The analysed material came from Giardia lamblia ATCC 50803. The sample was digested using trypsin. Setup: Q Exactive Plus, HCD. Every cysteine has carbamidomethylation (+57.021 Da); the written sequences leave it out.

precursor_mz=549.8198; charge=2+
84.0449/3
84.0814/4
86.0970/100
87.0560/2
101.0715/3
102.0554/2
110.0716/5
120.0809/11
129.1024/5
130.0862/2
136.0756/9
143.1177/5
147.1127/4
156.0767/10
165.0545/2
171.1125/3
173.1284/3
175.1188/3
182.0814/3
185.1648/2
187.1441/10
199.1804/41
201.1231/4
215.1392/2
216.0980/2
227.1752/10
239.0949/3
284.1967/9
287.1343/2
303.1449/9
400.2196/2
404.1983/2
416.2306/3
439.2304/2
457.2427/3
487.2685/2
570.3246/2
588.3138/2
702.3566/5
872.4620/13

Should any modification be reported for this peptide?
Nope.

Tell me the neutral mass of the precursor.
Neutral mass: 1097.625 Da; formula: (m/z − 1.00728) × 2.

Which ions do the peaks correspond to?
156.08 y1+, 303.14 y2+, 416.23 y3+, 487.27 y4+, 588.31 y5+, 702.36 y6+, 872.46 y8+, 227.18 b2+, 284.20 b3+, 199.18 a2+, 143.12 int(IG-CO), 171.11 int(IG), 216.10 int(NT), 287.13 int(NTA), 400.22 int(INTA), 86.10 immonium L/I, 87.06 immonium N, 110.07 immonium H, 120.08 immonium F

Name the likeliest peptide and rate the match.
IIGINTALFH
How sure: 99%

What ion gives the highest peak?
The ion immonium L/I accounts for m/z 86.0970: the immonium ion of leucine or isoleucine.

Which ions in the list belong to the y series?
y1, y2, y3, y4, y5, y6 and y8.

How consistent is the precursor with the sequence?
Theoretical m/z = 549.8189, thus error = +1.6 ppm.

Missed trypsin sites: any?
Missed sites: 0.